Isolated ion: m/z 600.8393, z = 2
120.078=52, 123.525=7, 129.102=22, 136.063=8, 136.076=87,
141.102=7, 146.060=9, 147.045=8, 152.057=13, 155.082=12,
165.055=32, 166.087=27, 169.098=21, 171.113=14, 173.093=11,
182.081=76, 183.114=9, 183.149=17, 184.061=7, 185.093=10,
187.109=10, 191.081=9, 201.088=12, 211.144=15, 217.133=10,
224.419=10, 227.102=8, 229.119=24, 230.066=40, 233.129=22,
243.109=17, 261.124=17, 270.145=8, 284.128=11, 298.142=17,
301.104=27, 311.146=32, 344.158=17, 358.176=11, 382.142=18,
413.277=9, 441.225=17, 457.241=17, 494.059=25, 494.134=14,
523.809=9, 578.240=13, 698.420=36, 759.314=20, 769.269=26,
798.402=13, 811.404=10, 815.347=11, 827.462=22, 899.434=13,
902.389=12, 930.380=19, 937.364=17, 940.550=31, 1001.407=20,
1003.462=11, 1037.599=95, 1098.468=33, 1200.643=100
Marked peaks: 243.109 [y2+ +SH] | 344.158 [y3+ +T] | 457.241 [y4+ +L] | 698.420 [y6+ +KL] | 827.462 [y7+ +E] | 940.550 [y8+ +L] | 1037.599 [y9+ +P] | 261.124 [b2+ +YP] | 233.129 [a2+] | 136.076 [imm(Y)]
Best match: YPLEKLLTSH
Est. probability: 0.99
Modifications: none | Formula: C56H89N13O16 | Calculated mass: 1199.6550 Da | Precursor error: +7.5 ppm | Cleavages seen: 7 of 9 | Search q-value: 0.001 | Protein's organism: Homo sapiens | Observed mass: 1199.664 Da | Order not shown by the fragments: K5-L6, S9-H10

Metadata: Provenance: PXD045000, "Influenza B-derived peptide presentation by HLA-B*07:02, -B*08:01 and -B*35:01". The sample was obtained from Homo sapiens. Conditions of this sample: strain: C1R.B*35:01; material: B-lymphoblastoid cells; genotype: transfected with HLA-B*35:01; treatment: uninfected; extract: HLA class I peptides immunopurified with W6/32 antibody; fraction: pool 6. Peptides analyzed as is, no protease digest. Run on Q Exactive.